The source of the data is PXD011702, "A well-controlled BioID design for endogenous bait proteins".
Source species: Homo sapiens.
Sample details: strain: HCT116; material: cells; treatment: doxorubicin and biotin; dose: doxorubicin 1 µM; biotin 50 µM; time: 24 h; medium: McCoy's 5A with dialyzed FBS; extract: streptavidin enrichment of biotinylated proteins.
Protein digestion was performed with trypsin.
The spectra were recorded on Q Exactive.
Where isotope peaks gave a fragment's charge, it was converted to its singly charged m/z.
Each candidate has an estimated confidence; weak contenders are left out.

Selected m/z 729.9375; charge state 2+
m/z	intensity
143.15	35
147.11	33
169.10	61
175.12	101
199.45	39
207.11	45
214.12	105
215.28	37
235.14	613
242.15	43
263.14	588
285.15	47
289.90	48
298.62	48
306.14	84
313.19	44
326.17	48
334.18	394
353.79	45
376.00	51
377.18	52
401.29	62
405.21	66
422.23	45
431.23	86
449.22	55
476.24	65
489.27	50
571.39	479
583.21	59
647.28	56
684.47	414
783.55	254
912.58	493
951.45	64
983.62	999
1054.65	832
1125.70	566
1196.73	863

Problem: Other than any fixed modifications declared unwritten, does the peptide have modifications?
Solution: The answer is no.

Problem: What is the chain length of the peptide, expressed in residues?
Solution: Length: 14 residues.

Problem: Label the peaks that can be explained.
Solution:
175.12: y1
401.29: y3
571.39: y5
684.47: y6
783.55: y7
912.58: y8
983.62: y9
1054.65: y10
1125.70: y11
1196.73: y12
263.14: b2
334.18: b3
405.21: b4
235.14: a2
214.12: internal AAA
285.15: internal AAAA
306.14: internal YAA
377.18: internal YAAA

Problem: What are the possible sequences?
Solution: VYAAAAEVLGLILR (prob. 99%)

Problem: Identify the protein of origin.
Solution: DNA-dependent protein kinase catalytic subunit (PRKDC, P78527), residues 2315 to 2328.

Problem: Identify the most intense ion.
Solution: The m/z 983.62 peak is y9, meaning the last 9 residues (AEVLGLILR), charge 1+.